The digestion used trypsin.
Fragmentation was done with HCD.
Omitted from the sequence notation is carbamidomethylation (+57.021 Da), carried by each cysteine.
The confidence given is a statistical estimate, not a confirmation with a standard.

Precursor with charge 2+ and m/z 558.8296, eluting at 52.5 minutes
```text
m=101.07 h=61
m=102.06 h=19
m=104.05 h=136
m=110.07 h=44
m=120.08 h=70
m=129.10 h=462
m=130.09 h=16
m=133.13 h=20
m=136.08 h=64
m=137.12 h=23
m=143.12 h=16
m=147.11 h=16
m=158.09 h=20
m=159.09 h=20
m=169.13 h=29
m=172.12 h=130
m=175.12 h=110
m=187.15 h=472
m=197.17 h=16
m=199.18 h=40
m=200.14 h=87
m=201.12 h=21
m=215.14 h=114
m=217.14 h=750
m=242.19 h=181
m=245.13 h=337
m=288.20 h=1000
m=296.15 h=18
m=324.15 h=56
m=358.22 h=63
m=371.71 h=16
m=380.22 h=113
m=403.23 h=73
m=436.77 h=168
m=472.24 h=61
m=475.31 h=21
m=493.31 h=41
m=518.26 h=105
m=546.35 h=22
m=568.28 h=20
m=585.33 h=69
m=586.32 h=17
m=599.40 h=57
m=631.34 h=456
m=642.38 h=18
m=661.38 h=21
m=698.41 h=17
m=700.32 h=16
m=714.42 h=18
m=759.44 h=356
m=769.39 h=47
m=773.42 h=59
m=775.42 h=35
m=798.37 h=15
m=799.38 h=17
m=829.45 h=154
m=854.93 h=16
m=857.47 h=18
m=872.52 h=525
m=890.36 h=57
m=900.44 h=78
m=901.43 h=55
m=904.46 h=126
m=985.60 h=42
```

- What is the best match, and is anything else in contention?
  MILKIDDIR
Posterior probability: 0.99
Other candidates: none close

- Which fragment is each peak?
  175.12 = y1; 288.20 = y2; 403.23 = y3; 518.26 = y4; 631.34 = y5; 759.44 = y6; 380.22 = y6++; 872.52 = y7; 436.77 = y7++; 985.60 = y8; 493.31 = y8++; 245.13 = b2; 358.22 = b3; 599.40 = b5; 714.42 = b6; 829.45 = b7; 158.09 = y1-NH3; 371.71 = y6-NH3++; 217.14 = a2; 242.19 = internal-LK; 472.24 = internal-KIDD; 104.05 = imm(M)

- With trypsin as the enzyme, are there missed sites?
  1 missed, following K4.

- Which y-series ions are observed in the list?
  y1, y2, y3, y4, y5, y6, y7 and y8.

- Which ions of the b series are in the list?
  b2, b3, b5, b6 and b7.

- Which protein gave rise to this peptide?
  T-complex protein 1 subunit epsilon (CCT5, P48643), residues 526 to 534.